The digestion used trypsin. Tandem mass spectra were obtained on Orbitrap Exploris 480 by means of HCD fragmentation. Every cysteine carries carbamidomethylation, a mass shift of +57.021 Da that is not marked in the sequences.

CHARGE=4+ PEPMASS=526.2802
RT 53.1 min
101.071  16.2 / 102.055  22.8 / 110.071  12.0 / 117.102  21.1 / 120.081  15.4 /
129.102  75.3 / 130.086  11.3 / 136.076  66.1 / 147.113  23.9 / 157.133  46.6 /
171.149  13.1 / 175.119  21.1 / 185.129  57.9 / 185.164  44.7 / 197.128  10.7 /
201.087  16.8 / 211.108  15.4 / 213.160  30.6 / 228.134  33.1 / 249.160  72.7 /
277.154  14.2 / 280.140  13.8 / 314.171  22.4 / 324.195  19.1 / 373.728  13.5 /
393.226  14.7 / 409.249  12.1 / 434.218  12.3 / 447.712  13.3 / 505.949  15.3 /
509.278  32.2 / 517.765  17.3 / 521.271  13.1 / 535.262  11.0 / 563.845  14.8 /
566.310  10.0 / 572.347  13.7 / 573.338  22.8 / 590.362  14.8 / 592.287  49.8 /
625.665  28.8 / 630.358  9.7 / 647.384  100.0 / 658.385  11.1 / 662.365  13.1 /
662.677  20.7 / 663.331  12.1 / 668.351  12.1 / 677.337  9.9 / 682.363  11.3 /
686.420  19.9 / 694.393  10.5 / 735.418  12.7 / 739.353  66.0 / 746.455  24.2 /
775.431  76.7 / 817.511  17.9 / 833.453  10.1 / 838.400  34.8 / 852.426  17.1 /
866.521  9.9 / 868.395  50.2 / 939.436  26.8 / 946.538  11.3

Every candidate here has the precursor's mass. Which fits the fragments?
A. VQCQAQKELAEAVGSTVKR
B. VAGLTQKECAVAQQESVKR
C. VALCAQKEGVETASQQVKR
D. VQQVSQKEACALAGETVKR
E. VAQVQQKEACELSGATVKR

Candidate A: VQCQAQKELAEAVGSTVKR.

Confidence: 99%
Identified fragments: {"Q immonium": 101.071, "E immonium": 102.055, "y1+": 175.119, "b2-NH3+": 211.108, "b2+": 228.134, "y6++": 324.195, "y7++": 373.728, "y8++": 409.249, "y14+++": 505.949, "y5-H2O+": 572.347, "y5-NH3+": 573.338, "y5+": 590.362, "y17+++": 625.665, "y12++": 630.358, "y6+": 647.384, "y18+++": 668.351, "y13++": 694.393, "y7+": 746.455, "y9+": 946.538}
Probable second peptide in the scan: IAEFGTVCR, charge 2, m/z 526.76; its peaks: b2+ 185.129, b3+ 314.171, y3+ 434.218, y4+ 535.262, y5+ 592.287, y6+ 739.353, y7+ 868.395, y8+ 939.436